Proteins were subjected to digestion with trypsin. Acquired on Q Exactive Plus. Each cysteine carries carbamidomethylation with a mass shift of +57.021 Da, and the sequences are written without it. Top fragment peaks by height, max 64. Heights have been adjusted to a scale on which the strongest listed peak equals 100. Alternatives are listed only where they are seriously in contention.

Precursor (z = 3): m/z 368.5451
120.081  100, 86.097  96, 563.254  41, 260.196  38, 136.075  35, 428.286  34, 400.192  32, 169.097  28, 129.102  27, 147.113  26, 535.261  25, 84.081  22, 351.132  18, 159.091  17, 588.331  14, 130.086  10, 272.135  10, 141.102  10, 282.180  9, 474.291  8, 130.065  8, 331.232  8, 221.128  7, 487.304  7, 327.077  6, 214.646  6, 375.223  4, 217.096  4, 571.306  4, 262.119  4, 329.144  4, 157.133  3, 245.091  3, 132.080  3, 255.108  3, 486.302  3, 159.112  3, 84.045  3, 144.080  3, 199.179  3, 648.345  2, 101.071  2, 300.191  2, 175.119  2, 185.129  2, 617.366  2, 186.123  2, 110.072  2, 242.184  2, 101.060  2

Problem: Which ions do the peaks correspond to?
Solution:
y1 +K	147.113
y2 +L	260.196
y3 +A	331.232
y4 +P	428.286
y4(2+)	214.646
b2 +DR	272.135
b3 +Q	400.192
b4 +Y	563.254
y1-18	129.102
y1-17	130.086
y2-18	242.184
b2-17	255.108
a4	535.261
internal-PA-28	141.102
internal-AL-28	157.133
internal-PA	169.097
internal-AL	185.129
internal-LPA	282.180
immonium Q-17	84.045
immonium K-17	84.081
immonium L/I	86.097
immonium Q	101.071
immonium Y	136.075

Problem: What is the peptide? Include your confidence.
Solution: DRQYLPALK
How sure: 99%

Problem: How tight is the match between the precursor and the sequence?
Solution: The m/z calculates to 368.5451, so the error is 0.0 ppm.